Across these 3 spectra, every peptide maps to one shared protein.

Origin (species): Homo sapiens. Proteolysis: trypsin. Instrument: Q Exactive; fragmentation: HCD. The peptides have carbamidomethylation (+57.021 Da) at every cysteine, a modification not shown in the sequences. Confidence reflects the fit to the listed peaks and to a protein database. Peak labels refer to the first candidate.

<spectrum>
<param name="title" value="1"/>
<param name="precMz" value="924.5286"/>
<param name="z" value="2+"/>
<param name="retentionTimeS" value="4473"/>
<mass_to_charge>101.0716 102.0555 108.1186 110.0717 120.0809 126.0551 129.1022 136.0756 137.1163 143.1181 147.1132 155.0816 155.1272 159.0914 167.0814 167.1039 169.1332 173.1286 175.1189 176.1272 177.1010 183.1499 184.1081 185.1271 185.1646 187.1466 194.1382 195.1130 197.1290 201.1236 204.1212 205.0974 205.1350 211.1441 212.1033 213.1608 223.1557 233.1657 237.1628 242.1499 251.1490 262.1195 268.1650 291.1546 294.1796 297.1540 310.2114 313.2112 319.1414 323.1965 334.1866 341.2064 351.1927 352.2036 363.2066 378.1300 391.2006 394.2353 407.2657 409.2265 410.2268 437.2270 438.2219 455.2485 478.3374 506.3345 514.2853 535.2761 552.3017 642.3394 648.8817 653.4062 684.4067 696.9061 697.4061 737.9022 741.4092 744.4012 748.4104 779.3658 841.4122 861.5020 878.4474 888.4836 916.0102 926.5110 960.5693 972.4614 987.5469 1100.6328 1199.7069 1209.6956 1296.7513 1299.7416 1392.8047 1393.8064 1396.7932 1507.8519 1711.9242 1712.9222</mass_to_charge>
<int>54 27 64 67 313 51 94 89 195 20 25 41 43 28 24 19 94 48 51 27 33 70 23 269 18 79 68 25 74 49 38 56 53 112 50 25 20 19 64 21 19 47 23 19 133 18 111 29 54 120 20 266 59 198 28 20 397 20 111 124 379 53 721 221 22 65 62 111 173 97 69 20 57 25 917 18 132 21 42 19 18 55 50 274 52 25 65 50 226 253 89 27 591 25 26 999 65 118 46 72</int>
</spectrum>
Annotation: 185.13 is y1 +R[+10.0083]; 514.29 is y4 +SIE; 642.34 is y5 +Q; 741.41 is y6 +V; 888.48 is y7 +F; 987.55 is y8 +V; 1100.63 is y9 +L; 1199.71 is y10 +V; 1296.75 is y11 +P; 648.88 is y11(2+); 1393.81 is y12 +P; 697.41 is y12(2+); 1507.85 is y13 +N; 1711.92 is y15 +GF; 194.14 is b2 +K[+8.0142]G; 341.21 is b3 +F; 455.25 is b4 +N; 552.30 is b5 +P; 861.50 is b8 +PVL; 960.57 is b9 +V; 410.23 is y3-NH3; 176.13 is b2-H2O; 323.20 is b3-H2O; 438.22 is b4-NH3; 535.28 is b5-NH3; 313.21 is a3; 916.01 is precursor-NH3(2+); 169.13 is internal-PV-CO; 173.13 is internal-SI-CO; 177.10 is internal-GF-CO; 184.11 is internal-NP-CO; 185.16 is internal-VL-CO; 195.11 is internal-PP; 197.13 is internal-PV; 201.12 is internal-SI; 205.10 is internal-GF; 212.10 is internal-NP; 213.16 is internal-VL; 262.12 is internal-FN; 294.18 is internal-PPV; 310.21 is internal-PVL; 319.14 is internal-GFN; 407.27 is internal-PPVL; 506.33 is internal-PPVLV; 101.07 is imm Q; 102.06 is imm E; 120.08 is imm F; 1712.92 is y15 13C
Best match: K[+8.0142]GFNPPVLVFVQSIER[+10.0083] 99%

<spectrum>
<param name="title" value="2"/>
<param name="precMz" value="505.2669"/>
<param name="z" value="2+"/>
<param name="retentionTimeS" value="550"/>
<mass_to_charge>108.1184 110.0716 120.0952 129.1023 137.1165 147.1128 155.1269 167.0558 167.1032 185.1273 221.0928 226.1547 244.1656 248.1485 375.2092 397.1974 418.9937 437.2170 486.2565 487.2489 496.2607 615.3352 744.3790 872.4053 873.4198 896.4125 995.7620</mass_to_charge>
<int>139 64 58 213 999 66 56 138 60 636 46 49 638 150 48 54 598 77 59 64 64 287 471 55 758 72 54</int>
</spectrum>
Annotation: 185.13 is y1 +R[+10.0083]; 615.34 is y5; 744.38 is y6 +E; 873.42 is y7 +E; 437.22 is y7(2+); 248.15 is b2-H2O; 496.26 is precursor-H2O(2+)
Best match: K[+8.0142]EESLTER[+10.0083] 99%

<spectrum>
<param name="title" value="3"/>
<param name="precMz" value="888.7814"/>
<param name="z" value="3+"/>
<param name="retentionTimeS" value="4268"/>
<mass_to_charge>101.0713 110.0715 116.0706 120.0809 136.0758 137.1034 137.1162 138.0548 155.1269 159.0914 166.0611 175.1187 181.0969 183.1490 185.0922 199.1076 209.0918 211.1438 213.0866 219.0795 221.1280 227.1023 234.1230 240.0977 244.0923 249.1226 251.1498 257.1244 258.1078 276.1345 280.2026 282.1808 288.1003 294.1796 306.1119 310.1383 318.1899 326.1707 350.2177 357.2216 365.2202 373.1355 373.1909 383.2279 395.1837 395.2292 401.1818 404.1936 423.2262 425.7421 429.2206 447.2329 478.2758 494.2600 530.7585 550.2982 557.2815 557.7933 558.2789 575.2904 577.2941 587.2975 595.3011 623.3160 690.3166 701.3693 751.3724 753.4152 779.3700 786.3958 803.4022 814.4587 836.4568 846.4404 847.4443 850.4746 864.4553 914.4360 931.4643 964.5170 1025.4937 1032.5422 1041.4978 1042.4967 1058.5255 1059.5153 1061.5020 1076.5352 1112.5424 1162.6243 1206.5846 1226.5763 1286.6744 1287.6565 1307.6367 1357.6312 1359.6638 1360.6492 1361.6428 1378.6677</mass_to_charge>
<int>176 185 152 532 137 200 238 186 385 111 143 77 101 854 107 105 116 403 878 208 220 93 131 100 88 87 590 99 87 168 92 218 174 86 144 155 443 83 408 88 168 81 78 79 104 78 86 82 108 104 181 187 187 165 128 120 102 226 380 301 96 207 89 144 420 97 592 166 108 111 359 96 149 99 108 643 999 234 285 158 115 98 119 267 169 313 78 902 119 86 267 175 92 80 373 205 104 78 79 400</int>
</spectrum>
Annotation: 155.13 is y1 +K[+8.0142]; 318.19 is y2 +Y; 447.23 is y3 +E; 575.29 is y4 +Q; 690.32 is y5 +D; 803.40 is y6 +L; 931.46 is y7 +Q; 1059.52 is y8 +Q; 1206.58 is y9 +F; 1307.64 is y10 +T; 1378.67 is y11 +A; 251.15 is b2 +IH; 350.22 is b3 +V; 478.28 is b4 +Q; 751.37 is b7 +GTD; 864.46 is b8 +L; 1076.54 is b10 +PD; 587.30 is b11(2+) +P; 1286.67 is b12 +I; 137.12 is y1-H2O; 429.22 is y3-H2O; 557.28 is y4-H2O; 914.44 is y7-NH3; 1041.50 is y8-H2O; 1042.50 is y8-NH3; 1360.65 is y11-H2O; 1361.64 is y11-NH3; 786.40 is y13-NH3(2+); 846.44 is b8-H2O; 1058.53 is b10-H2O; 836.46 is a8; 183.15 is internal-LP-CO; 185.09 is internal-PD-CO; 211.14 is internal-LP; 213.09 is internal-PD; 221.13 is internal-TF-CO; 240.10 is internal-QE-H2O; 244.09 is internal-DQ; 249.12 is internal-TF; 257.12 is internal-QQ; 258.11 is internal-QE; 276.13 is internal-FQ; 282.18 is internal-PIA; 310.14 is internal-PDP; 326.17 is internal-DLP; 373.14 is internal-DQE; 383.23 is internal-PIAT; 404.19 is internal-FQQ; 423.23 is internal-LPDP; 494.26 is internal-PDPIA; 101.07 is imm Q; 110.07 is imm H; 120.08 is imm F; 136.08 is imm Y
Best match: IHVQGTDLPDPIATFQQLDQEYK[+8.0142] 99%

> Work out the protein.
Probable ATP-dependent RNA helicase DDX52 (DDX52, Q9Y2R4).

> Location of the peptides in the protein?
KEESLTER (74-81), IHVQGTDLPDPIATFQQLDQEYK (149-171), KGFNPPVLVFVQSIER (409-424).

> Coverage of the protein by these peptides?
8%, that is 47 of 599 residues.